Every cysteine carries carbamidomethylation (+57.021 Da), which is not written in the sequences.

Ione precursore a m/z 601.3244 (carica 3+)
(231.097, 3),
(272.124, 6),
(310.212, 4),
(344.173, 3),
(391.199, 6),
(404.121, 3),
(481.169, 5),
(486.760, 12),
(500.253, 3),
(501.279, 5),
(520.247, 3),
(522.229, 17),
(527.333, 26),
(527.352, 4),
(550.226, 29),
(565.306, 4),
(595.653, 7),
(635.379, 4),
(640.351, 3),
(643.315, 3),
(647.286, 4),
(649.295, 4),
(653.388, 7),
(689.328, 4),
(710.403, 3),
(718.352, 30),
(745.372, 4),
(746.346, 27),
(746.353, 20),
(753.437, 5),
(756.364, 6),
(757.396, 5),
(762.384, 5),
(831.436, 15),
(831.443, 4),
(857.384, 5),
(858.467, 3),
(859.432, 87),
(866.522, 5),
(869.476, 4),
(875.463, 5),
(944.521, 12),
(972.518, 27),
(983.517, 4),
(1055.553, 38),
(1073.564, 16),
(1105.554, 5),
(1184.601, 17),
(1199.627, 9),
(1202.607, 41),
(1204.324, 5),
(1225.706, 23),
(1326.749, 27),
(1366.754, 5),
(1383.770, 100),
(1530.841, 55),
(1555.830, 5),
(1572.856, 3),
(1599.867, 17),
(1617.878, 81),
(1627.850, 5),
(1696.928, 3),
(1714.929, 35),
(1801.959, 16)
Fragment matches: b3 at 272.124 | y4 at 501.279 | y9²⁺ at 527.333 | precursor-NH3³⁺ at 595.653 | y5-NH3 at 640.351 | y6-NH3 at 753.437 | y7-NH3 at 866.522 | y11 at 1225.706 | y12 at 1326.749 | y13-NH3 at 1366.754 | y13 at 1383.770 | y14 at 1530.841 | y15-H2O at 1599.867 | y15 at 1617.878 | b16 at 1627.850 | y16-H2O at 1696.928 | y16 at 1714.929 | precursor at 1801.959
Top hit: SPSFGTGDGLLLRPQTR, 0.99
Molecular formula: C78H128N24O25; Calculated mass: 1800.9482 Da; Precursor error: +1.7 ppm; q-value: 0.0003; Protein match: Rho guanine nucleotide exchange factor 17 (Arhgef17, Q80U35); Organism: Mus musculus

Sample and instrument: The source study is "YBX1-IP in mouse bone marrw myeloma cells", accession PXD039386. organism=Mus musculus. Sample conditions: material: bone marrow myeloma cells; treatment: immunoprecipitation with anti-YBX1 antibody; extract: YBX1 immunoprecipitate, in-gel trypsin digest. Protein digestion was performed with trypsin. Spectra from Q Exactive HF, fragmentation method CID.